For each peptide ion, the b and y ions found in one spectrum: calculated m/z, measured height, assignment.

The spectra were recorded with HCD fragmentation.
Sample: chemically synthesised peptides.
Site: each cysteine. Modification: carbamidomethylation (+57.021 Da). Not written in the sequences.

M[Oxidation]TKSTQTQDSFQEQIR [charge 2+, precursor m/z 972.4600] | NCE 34
175.119 ... 32 y1
249.090 ... 33 b2
288.203 ... 9 y2
377.185 ... 8 b3
416.262 ... 29 y3
464.217 ... 12 b4
545.304 ... 20 y4
565.265 ... 9 b5
673.363 ... 16 y5
820.431 ... 19 y6
848.418 ... 44 y14++
907.463 ... 100 y7
1022.490 ... 57 y8
1150.549 ... 55 y9
1251.596 ... 88 y10
1379.655 ... 47 y11
1480.703 ... 54 y12
1567.735 ... 95 y13
1695.830 ... 10 y14

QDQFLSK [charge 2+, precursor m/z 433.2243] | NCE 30
147.113 ... 64 y1
234.145 ... 100 y2
244.093 ... 15 b2
347.229 ... 43 y3
494.297 ... 37 y4
622.356 ... 15 y5
737.383 ... 23 y6

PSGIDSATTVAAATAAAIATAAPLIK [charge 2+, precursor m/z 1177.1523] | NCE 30
260.197 ... 12 y2
470.225 ... 12 b5
470.334 ... 100 y4
541.371 ... 31 y5
557.257 ... 7 b6
612.408 ... 15 y6
628.294 ... 15 b7
713.456 ... 18 y7
784.493 ... 28 y8
830.389 ... 9 b9
897.577 ... 14 y9
929.457 ... 24 b10
968.614 ... 27 y10
1000.495 ... 13 b11
1039.651 ... 17 y11
1071.532 ... 15 b12
1110.688 ... 22 y12
1211.736 ... 27 y13
1282.773 ... 33 y14
1353.810 ... 33 y15
1424.847 ... 77 y16
1523.916 ... 14 y17
1624.963 ... 14 y18
1726.011 ... 12 y19